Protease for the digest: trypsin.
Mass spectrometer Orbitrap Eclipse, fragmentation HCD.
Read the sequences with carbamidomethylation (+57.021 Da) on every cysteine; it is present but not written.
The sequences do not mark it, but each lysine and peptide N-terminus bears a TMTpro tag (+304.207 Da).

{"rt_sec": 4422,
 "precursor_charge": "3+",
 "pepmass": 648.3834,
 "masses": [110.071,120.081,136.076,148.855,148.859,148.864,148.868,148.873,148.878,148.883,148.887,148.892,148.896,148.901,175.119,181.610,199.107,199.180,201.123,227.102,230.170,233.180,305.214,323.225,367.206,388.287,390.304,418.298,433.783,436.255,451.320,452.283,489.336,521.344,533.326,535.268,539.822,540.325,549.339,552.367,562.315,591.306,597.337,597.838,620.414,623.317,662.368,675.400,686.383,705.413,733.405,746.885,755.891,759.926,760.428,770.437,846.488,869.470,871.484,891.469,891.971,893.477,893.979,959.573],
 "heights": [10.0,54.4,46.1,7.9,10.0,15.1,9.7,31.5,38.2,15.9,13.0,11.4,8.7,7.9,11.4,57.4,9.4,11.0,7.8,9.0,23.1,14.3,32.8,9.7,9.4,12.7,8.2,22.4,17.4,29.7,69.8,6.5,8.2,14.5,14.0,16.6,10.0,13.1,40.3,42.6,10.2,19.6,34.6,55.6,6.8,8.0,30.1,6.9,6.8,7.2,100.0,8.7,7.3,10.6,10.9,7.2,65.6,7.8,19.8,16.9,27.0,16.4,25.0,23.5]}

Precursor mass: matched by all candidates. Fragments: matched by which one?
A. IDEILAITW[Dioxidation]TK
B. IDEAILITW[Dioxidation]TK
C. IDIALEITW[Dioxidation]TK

IDEAILITW[Dioxidation]TK (B).

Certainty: probable
Fragment ions: 451.320 -> y1; 552.367 -> y2; 770.437 -> y3; 871.484 -> y4; 418.298 -> b1; 533.326 -> b2; 662.368 -> b3; 733.405 -> b4; 846.488 -> b5; 959.573 -> b6; 540.325 -> y6-H2O++; 390.304 -> a1; 705.413 -> a4; 305.214 -> intact tag